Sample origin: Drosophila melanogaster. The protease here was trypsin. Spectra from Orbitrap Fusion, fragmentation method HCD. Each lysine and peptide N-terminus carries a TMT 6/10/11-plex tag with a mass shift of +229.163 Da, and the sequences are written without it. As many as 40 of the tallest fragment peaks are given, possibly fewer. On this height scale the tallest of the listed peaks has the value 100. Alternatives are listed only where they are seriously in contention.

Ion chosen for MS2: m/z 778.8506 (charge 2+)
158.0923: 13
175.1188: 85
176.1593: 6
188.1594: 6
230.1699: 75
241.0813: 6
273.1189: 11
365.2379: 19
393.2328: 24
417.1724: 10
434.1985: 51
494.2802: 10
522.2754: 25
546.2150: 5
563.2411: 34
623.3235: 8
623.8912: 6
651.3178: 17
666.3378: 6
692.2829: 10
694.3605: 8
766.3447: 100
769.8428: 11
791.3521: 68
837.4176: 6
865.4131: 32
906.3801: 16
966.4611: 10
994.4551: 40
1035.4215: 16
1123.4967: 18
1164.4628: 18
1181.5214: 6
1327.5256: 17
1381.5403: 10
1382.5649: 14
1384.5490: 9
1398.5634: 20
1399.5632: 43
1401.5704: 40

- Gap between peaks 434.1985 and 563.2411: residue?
  With a residue mass of 129.0426, glutamate (E) matches the gap of 129.0426.

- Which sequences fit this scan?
  YEEDVEEGSDR
Reliability: high

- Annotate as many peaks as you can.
  y1 (175.1188) | y4 (434.1985) | y5 (563.2411) | y6 (692.2829) | y7 (791.3521) | y8 (906.3801) | y9 (1035.4215) | y10 (1164.4628) | b1 (393.2328) | b2 (522.2754) | b3 (651.3178) | b4 (766.3447) | b5 (865.4131) | b6 (994.4551) | b7 (1123.4967) | y1-NH3 (158.0923) | y2-NH3 (273.1189) | y4-NH3 (417.1724) | y5-NH3 (546.2150) | a1 (365.2379) | a2 (494.2802) | a3 (623.3235) | a5 (837.4176) | a6 (966.4611) | prec-H2O++ (769.8428) | tag ion (230.1699)